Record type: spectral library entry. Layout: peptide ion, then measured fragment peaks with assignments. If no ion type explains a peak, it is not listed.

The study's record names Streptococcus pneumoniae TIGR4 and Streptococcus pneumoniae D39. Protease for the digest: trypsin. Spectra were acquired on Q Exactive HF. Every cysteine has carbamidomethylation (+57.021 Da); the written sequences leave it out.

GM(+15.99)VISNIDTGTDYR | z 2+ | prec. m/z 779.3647
136.075/16 imm Y
175.117/13 y1
205.066/100 b2
304.130/38 b3
338.179/73 y2
611.274/8 y5
712.324/32 y6
827.360/20 y7
1054.473/12 y9
1141.513/49 y10
1254.586/15 y11
Chance of being right: 0.99

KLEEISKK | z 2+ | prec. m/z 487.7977
84.081/86 imm K-NH3
86.097/7 imm L/I
101.107/8 a1
129.102/100 y1-H2O
147.113/25 y1
224.173/5 b2-H2O
242.187/5 b2
275.206/8 y2
362.239/9 y3
372.176/10 internal-LEE
475.319/5 y4
479.285/4 p-NH3++
604.356/4 y5
733.410/9 y6
Chance of being right: 0.99

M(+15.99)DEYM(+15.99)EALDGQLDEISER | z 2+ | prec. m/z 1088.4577
175.118/22 y1
199.070/11 b2-CH4SO
263.068/43 b2
277.085/12 internal-M(+15.99)E
311.107/12 internal-YM(+15.99)
328.112/11 b3-CH4SO
348.122/14 internal-M(+15.99)EA
391.196/33 y3
392.119/44 b3
504.276/20 y4
511.186/9 internal-YM(+15.99)EA
555.172/15 b4
633.321/46 y5
748.343/19 y6
861.425/13 y7
989.505/9 y8
1046.517/83 y9
1143.521/8 y10-H2O
1144.493/15 y10-NH3
1161.543/100 y10
1256.610/5 y11-H2O
1274.628/44 y11
1345.642/30 y12
1456.672/7 y13-H2O
1474.713/18 y13
1720.795/7 y15-CH4SO
Chance of being right: 0.99

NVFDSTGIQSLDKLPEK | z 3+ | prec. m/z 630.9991
147.113/12 y1
186.124/100 a2
214.119/15 b2
228.101/7 internal-STG-H2O
235.108/7 internal-FD-CO
244.129/5 internal-DK
246.111/3 internal-STG
258.146/7 y2-H2O
263.102/11 internal-FD
276.158/8 y2
355.199/4 y3-H2O
373.208/58 y3
486.295/12 y4
520.782/4 y9-NH3++
614.376/11 y5
664.868/3 y12++
708.396/4 y13++
729.412/6 y6
765.908/3 y14++
839.442/4 y15++
842.503/6 y7
929.530/19 y8
1039.592/3 y9-H2O
1040.553/12 y9-NH3
1227.674/7 y11
Chance of being right: 0.99